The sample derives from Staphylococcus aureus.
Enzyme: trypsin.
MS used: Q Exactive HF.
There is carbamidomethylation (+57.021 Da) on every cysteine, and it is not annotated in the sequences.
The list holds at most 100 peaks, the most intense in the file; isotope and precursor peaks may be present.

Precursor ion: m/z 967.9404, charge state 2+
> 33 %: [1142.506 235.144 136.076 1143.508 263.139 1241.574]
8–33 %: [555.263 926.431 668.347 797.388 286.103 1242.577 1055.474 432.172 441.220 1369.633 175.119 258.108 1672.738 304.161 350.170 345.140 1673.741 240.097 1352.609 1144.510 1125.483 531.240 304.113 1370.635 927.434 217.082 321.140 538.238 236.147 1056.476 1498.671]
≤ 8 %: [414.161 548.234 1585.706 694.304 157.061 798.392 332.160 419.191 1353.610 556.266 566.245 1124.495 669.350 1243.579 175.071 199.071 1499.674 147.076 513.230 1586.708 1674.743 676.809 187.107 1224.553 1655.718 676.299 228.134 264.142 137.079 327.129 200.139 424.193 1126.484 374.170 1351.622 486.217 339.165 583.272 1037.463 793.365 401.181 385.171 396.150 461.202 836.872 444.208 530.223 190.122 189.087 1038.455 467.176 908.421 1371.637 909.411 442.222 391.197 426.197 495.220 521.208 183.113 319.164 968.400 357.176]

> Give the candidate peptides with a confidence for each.
YVSSEQVSEEEINHER (confident)

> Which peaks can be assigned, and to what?
y1 175.119
y2 304.161
y3 441.220
y4 555.263
y5 668.347
y6 797.388
y7 926.431
y8 1055.474
y9 1142.506
y10 1241.574
y11 1369.633
y12 1498.671
y13 1585.706
y14 1672.738
y14^2 836.872
b2 263.139
b3 350.170
b5 566.245
b6 694.304
b7 793.365
y3-17 424.193
y4-17 538.238
y7-18 908.421
y7-17 909.411
y8-18 1037.463
y9-18 1124.495
y9-17 1125.483
y10-17 1224.553
y11-18 1351.622
y11-17 1352.609
y11-17^2 676.809
y14-17 1655.718
b3-18 332.160
b4-18 419.191
b5-18 548.234
b6-18 676.299
a2 235.144
internal SS-28 147.076
internal SS-18 157.061
internal SS 175.071
internal VS 187.107
internal SE-28 189.087
internal SE-18 199.071
internal QV-28 200.139
internal SE 217.082
internal QV 228.134
internal EQ-18 240.097
internal EQ 258.108
internal SSE-18 286.103
internal SSE 304.113
internal SEQ-18 327.129
internal EQV-18 339.165
internal SEQ 345.140
internal EQV 357.176
internal SSEQ 432.172
internal SEQV 444.208
internal EEIN 486.217
immonium Y 136.076
immonium Y iso1 137.079
a2 iso1 236.147
b2 iso1 264.142
y3 iso1 442.222
y4 iso1 556.266
y5 iso1 669.350
y6 iso1 798.392
y7 iso1 927.434
y8 iso1 1056.476
y9-17 iso1 1126.484
y9 iso1 1143.508
y9 iso2 1144.510
y10 iso1 1242.577
y10 iso2 1243.579
y11-17 iso1 1353.610
y11 iso1 1370.635
y11 iso2 1371.637
y12 iso1 1499.674
y13 iso1 1586.708
y14 iso1 1673.741
y14 iso2 1674.743